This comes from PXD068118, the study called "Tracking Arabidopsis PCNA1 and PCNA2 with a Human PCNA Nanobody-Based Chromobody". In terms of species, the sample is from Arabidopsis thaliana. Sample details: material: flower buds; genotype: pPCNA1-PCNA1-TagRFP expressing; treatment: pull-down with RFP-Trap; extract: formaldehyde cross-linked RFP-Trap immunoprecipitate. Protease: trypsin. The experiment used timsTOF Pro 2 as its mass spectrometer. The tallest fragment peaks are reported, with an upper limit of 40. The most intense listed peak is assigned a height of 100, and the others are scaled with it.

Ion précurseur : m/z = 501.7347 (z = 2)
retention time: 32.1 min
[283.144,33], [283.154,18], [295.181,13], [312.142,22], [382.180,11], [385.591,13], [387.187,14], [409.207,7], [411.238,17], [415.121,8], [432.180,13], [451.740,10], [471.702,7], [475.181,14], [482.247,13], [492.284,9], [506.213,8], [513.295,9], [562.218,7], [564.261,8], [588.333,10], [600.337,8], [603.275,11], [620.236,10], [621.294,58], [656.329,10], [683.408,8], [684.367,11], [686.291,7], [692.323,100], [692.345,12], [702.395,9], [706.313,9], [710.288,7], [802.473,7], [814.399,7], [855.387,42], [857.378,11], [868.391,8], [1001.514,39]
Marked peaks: 283.144 [a2] | 382.180 [b3] | 409.207 [y3] | 475.181 [int PDN[Deamidated]F] | 603.275 [y5-H2O] | 692.323 [y6] | 855.387 [y7]
Plausible peptides: {"FYAPDN[Deamidated]FK": "90%"}
PTMs: deamidation on N6
Formula: C49H63N9O14
Theoretical neutral mass: 1001.4494 Da
Explained intensity: 34%
Bond coverage: 4 of 7
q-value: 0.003
Precursor neutral mass: 1001.455 Da
Order not fixed by the main ion series: P4-D5, N6-K8